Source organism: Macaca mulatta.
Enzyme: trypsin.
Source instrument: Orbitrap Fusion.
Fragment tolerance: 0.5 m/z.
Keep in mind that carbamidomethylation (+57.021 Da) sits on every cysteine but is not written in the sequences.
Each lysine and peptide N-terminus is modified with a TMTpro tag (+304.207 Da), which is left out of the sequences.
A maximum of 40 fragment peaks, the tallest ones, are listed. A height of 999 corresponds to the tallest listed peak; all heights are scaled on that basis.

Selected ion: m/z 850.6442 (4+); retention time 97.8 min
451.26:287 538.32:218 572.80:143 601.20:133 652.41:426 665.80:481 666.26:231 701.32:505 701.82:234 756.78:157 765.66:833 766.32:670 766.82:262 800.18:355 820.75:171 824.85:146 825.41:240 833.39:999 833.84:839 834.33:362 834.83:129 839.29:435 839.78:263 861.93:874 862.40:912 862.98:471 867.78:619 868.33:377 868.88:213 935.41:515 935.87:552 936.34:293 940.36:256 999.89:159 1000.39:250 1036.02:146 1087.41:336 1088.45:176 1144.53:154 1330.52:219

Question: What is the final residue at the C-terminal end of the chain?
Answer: Residue: lysine (K).

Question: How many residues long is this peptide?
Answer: A total of 24 residues.

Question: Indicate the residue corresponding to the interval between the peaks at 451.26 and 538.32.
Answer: Taking the difference yields 87.06, in agreement with serine (S), residue mass 87.03.

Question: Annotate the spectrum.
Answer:
- y1 +K, 451.26
- y2 +S, 538.32
- y3 +N, 652.41
- y11²⁺, 833.39
- y12²⁺ +G, 862.40
- y13²⁺ +F, 935.87
- y14²⁺ +E, 1000.39
- b5, 940.36
- b6 +F, 1087.41
- b7 +G, 1144.53
- b7²⁺, 572.80
- b8²⁺ +G, 601.20
- b9 +E, 1330.52
- b12²⁺ +AEF, 839.78
- b13²⁺ +G, 867.78
- b6 isotope, 1088.45

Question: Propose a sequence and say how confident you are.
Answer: QCMDTFGGEAEFGPTECYSYLNSK
Posterior probability: 99%

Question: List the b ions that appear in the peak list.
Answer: b5, b6, b7, b8, b9, b12 and b13.

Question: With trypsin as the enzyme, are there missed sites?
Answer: None were missed.

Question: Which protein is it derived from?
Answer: Disintegrin and metalloproteinase domain-containing protein 2 (ADAM2, F7HJK0), residues 495 to 518; number of other genes with the same peptide: 1.

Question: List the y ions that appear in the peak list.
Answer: y1, y2, y3, y11, y12, y13 and y14.